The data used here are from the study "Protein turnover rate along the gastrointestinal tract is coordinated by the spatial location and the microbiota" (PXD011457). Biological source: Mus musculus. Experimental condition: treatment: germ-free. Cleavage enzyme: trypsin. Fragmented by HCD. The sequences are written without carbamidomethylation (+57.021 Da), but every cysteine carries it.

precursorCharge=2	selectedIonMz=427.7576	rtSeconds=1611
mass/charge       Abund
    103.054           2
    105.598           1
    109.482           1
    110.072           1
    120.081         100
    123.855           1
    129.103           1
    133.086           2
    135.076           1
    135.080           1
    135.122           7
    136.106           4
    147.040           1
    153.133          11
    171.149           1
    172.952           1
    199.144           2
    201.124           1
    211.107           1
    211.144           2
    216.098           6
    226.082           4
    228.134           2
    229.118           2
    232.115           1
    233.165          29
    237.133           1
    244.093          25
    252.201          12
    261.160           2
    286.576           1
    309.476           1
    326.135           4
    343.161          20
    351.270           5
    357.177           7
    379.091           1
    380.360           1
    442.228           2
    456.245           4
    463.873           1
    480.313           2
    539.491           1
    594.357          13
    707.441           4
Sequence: FINEVVK[Label:13C(6)]
Posterior probability: 0.99
Mods: a heavy SILAC label on K7; Formula: C34[13C]6H65N9O11; Calculated mass: 853.5005 Da; Mass error: +0.2 ppm; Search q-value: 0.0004; Source protein: 4-trimethylaminobutyraldehyde dehydrogenase (Aldh9a1, Q9JLJ2); Location: 304-310
Identified fragments:
| m/z | ion |
|---|---|
| 120.081 | immonium F |
| 233.165 | a2 |
| 244.093 | internal NE |
| 343.161 | internal NEV |
| 594.357 | y5 |
| 252.201 | y2 |
| 153.133 | y1 |
| 135.122 | y1-H2O |
| 357.177 | internal INE |
| 216.098 | internal NE-CO |
| 351.270 | y3 |
| 226.082 | internal NE-H2O |
| 456.245 | internal INEV |
| 136.106 | y1-NH3 |
| 707.441 | y6 |
| 480.313 | y4 |
| 229.118 | internal EV |
| 442.228 | internal NEVV |
| 228.134 | internal IN |
| 261.160 | b2 |
| 199.144 | internal VV |
| 171.149 | internal VV-CO |
| 201.124 | internal EV-CO |
| 211.107 | internal EV-H2O |